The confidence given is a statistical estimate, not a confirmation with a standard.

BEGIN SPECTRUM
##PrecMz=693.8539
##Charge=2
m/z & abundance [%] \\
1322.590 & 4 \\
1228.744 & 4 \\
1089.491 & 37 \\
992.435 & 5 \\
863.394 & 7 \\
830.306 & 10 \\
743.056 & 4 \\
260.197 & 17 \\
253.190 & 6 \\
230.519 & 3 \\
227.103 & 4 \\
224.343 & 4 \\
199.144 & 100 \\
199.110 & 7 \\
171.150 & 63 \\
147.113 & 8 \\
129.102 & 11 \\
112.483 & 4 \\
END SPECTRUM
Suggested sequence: VVVPEEEETDIK (confidence 99%)
Monoisotopic mass: 1385.6926 Da; Error: +0.5 ppm; Intensity explained: 84%; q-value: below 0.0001; Source protein: Transcription termination/antitermination protein NusG (nusG, Q06795); Location: 38-49; Species: Bacillus subtilis; Observed mass: 1385.693 Da
Fragment annotation:
mz,ion
147.113,y1 +K
260.197,y2 +I
863.394,y7
992.435,y8 +E
1089.491,y9 +P
199.144,b2 +VV
129.102,y1-H2O
171.150,a2
227.103,int(PE)

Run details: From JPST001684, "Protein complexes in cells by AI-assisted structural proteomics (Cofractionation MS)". Species of origin: Bacillus subtilis subsp. subtilis str. 168. Sample details: strain: 168. Digestion protease: trypsin. For these measurements the instrument was Q Exactive.